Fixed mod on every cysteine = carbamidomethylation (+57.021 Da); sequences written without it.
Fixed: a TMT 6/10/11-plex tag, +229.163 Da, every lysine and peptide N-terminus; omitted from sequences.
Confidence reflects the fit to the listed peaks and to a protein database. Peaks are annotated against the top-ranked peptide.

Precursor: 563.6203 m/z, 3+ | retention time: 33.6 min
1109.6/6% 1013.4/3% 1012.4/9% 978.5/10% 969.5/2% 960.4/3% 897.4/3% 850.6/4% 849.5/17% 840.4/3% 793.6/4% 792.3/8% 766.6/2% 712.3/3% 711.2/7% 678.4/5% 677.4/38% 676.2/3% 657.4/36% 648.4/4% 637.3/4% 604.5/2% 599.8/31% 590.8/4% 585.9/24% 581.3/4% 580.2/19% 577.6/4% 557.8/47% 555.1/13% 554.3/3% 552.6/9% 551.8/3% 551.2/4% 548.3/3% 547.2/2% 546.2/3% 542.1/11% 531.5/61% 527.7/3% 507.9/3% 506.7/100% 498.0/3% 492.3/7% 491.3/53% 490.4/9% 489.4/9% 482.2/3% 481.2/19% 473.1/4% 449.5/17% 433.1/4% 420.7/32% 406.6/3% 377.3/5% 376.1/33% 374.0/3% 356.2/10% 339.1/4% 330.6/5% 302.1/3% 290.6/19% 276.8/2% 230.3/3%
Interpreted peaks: y1 376.1; y2 491.3; y3 677.4; y4 792.3; y5 849.5; y6 978.5; y7 1109.6; y7(2+) 555.1; b2 481.2; b3 580.2; b3(2+) 290.6; b4 711.2; b4(2+) 356.2; b5 840.4; b5(2+) 420.7; b6 897.4; b7 1012.4; b7(2+) 506.7; b8(2+) 599.8; b9(2+) 657.4; b6(2+) or y9(3+) 449.5; precursor-18(3+) 557.8; y1+i 377.3; b2+i 482.2; y2+i 492.3; b3+i 581.3; y3+i 678.4; b4+i 712.3; y5+i 850.6; b7+i 1013.4
Suggested sequence: NHVMEGDWDK (99%)
Theoretical neutral mass: 1687.8394 Da; Mass error: -0.2 ppm; Explained intensity: 72%; Bond coverage: 8 of 9; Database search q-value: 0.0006; Observed mass: 1687.839 Da; Stretches of unproven order: N1-H2

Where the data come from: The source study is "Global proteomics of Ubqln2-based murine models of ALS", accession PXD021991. Species in the dataset: Homo sapiens and Mus musculus. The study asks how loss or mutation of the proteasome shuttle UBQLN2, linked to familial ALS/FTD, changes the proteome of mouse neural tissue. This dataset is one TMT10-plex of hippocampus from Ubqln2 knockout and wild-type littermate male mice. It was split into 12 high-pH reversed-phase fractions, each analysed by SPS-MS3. The protein sample was treated with trypsin for digestion. Frag. method: CID. Fragment m/z values are accurate only to about 0.5.